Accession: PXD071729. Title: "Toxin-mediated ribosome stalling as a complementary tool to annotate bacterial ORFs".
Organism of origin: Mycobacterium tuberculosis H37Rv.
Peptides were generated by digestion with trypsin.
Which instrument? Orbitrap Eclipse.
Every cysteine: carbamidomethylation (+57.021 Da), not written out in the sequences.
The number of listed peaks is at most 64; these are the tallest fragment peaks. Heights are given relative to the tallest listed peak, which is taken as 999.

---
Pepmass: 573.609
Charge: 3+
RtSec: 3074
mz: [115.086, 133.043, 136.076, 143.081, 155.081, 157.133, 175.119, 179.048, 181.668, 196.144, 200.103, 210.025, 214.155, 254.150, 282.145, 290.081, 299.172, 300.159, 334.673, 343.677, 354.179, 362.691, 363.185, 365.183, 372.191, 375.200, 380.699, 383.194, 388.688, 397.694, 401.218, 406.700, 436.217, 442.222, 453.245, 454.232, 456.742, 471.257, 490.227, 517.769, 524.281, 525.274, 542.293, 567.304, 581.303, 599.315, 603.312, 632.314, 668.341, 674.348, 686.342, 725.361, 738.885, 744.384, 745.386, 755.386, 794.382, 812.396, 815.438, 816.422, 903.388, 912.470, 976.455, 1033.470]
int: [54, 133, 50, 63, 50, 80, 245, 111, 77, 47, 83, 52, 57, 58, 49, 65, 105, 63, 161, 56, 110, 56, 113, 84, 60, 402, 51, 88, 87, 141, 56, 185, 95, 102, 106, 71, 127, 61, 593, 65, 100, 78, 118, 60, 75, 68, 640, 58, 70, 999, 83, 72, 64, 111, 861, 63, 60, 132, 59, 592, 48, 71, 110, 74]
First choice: QAVTAAGSGCAAAIDAER
P(correct): 0.99
Modifications: only the fixed ones
Calculated mass: 1717.8053 Da
Backbone bonds with an ion: 14 of 17
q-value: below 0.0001
Taxon: Mycobacterium tuberculosis
Measured neutral mass: 1717.805 Da
Peak identities:
m/z 175.12: y1+
m/z 375.20: y3+
m/z 490.23: y4+
m/z 603.31: y5+
m/z 674.35: y6+
m/z 745.39: y7+
m/z 816.42: y8+
m/z 976.46: y9+
m/z 1033.47: y10+
m/z 200.10: b2+
m/z 299.17: b3+
m/z 471.26: b5+
m/z 542.29: b6+
m/z 599.32: b7+
m/z 686.34: b8+
m/z 282.15: b3-NH3+
m/z 383.19: b4-NH3+
m/z 453.25: b5-H2O+
m/z 454.23: b5-NH3+
m/z 524.28: b6-H2O+
m/z 581.30: b7-H2O+
m/z 668.34: b8-H2O+
m/z 725.36: b9-H2O+
m/z 115.09: int AA-CO
m/z 143.08: int AA
m/z 133.04: Imm-C(cam)